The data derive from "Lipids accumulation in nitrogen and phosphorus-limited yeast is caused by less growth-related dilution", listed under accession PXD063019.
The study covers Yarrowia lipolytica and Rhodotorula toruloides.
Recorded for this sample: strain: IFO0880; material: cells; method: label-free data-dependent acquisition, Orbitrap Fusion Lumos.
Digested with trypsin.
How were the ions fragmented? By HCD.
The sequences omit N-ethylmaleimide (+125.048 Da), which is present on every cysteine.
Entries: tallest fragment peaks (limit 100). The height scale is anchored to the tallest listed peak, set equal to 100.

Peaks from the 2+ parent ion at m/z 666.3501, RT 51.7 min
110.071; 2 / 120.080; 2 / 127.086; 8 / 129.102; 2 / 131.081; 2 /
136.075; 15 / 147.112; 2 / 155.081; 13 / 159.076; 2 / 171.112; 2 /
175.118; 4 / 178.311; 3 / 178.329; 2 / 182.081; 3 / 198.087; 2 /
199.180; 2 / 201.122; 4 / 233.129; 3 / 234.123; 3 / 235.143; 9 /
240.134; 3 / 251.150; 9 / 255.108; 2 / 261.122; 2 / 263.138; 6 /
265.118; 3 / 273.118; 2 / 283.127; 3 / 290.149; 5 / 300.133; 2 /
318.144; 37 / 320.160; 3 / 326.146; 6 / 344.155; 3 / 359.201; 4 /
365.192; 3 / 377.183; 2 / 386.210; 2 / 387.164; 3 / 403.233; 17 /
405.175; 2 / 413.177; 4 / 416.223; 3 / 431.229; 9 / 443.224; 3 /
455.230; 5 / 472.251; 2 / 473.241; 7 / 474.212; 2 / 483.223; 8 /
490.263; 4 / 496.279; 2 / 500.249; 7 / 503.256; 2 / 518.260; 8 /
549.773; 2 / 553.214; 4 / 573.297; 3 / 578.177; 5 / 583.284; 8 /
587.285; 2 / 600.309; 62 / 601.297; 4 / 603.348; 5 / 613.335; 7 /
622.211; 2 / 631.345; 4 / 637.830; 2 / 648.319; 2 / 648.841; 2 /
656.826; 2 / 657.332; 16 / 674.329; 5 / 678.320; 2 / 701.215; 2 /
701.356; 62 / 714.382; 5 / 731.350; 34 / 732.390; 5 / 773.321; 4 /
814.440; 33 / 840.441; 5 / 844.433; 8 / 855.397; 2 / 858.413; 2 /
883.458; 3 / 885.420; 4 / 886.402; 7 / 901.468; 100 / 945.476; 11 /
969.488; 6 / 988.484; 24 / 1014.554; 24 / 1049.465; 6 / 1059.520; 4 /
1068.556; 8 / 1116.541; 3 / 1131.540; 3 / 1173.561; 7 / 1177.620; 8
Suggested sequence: GPYLSITPSPSGR, 0.99
Modified residues: none
Chemical formula: C59H94N16O19
Calculated mass: 1330.6881 Da
Mass error: -1.9 ppm
Intensity explained: 60%
Bond coverage: 9 of 12
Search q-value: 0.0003
Peak assignments:
175.118: y1
416.223: y4
503.256: y5
600.309: y6
701.356: y7
814.440: y8
901.468: y9
1014.554: y10
1177.620: y11
155.081: b2
318.144: b3
431.229: b4
518.260: b5
631.345: b6
732.390: b7
583.284: y6-NH3
883.458: y9-H2O
300.133: b3-H2O
500.249: b5-H2O
613.335: b6-H2O
714.382: b7-H2O
127.086: a2
290.149: a3
403.233: a4
490.263: a5
603.348: a6
201.122: LS internal
233.129: PY-CO internal
261.122: PY internal
136.075: immonium Y